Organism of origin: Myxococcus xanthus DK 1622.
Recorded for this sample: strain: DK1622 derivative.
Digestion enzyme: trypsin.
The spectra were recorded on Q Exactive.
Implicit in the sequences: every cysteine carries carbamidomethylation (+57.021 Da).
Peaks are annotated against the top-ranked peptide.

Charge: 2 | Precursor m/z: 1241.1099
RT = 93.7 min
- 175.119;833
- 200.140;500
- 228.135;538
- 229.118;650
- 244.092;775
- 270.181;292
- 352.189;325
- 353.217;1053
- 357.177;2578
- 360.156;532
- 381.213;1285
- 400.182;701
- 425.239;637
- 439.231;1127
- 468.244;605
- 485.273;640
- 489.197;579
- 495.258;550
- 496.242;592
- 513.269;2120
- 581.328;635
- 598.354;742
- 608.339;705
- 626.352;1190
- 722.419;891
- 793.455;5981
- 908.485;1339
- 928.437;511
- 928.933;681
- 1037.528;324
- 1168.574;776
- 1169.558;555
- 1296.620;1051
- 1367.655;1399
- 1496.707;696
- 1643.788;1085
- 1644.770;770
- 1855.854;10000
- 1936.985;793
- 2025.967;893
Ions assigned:
175.119: y1
439.231: y3
722.419: y6
793.455: y7
908.485: y8
1037.528: y9
1168.574: y10
1296.620: y12
1367.655: y13
1496.707: y14
1643.788: y15
1855.854: y17
928.437: y17^2
2025.967: y19
229.118: b2
357.177: b3
513.269: b5
626.352: b6
495.258: b5-18
496.242: b5-17
608.339: b6-18
485.273: a5
598.354: a6
200.140: int(QV-28)
228.135: int(QV)
244.092: int(DQ)
270.181: int(VGI)
360.156: int(PDF)
400.182: int(DQVG)
489.197: int(PDFE)
928.933: y17^2+i
Shortlist: {"LDQVGIPDFEAGAMEN[Deamidated]AGLITYR": "90%"}
Mods: deamidation on N16
Chemical formula: C109H169N27O37S
Theoretical neutral mass: 2480.1893 Da
Precursor mass error: +6.4 ppm
Matched intensity: 86%
Protein: Aminopeptidase (MXAN_6822, Q1CXD4)
Residues whose order the peaks leave open: L1-D2, P7-D8, G12-A13, G18-I20, T21-Y22